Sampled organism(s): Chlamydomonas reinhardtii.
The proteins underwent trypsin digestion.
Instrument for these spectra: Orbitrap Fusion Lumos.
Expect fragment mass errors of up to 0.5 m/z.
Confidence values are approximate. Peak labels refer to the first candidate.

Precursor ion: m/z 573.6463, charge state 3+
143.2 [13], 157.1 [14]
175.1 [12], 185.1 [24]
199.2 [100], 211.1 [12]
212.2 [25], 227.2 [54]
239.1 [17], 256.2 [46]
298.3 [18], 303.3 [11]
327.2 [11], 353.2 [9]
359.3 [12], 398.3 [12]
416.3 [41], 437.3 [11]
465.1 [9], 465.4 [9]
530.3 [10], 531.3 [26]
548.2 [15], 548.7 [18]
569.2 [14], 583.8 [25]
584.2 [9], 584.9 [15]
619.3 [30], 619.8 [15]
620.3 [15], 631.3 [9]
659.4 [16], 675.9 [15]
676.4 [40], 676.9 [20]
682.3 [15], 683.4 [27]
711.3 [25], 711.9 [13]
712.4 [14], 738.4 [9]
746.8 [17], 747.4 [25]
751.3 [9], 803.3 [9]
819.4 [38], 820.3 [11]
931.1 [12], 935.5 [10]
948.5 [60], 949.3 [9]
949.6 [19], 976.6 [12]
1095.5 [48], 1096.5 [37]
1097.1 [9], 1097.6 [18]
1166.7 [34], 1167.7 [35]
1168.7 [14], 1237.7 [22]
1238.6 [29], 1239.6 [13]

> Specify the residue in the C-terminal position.
Residue: arginine (R).

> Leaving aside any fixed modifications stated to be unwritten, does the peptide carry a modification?
Yes, the following: carbamidomethylation on C10.

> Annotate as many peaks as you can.
y1 +R (175.1), y2 +Q (303.3), y3 +L (416.3), y4 +D (531.3), y5 +K (659.4), y6 +C(+57.02) (819.4), y7 +E (948.5), y8 +F (1095.5), y8^2+ (548.2), y9 +A (1166.7), y9^2+ (583.8), y10 +A (1237.7), y10^2+ (619.3), y11^2+ +L (675.9), y12^2+ +A (711.3), y13^2+ +A (746.8), b2 +LL (227.2), b3 +A (298.3), y1-H2O (157.1), a2 (199.2), y6 isotope (820.3), y8 isotope (1096.5)

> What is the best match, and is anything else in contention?
LLAALAAFEC(+57.02)KDLQR [very high]

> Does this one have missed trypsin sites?
Missed sites: 1, after K11.

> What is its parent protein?
Uncharacterized protein (CHLRE_13g569700v5, A0A2K3CZL3), residues 1112 to 1126.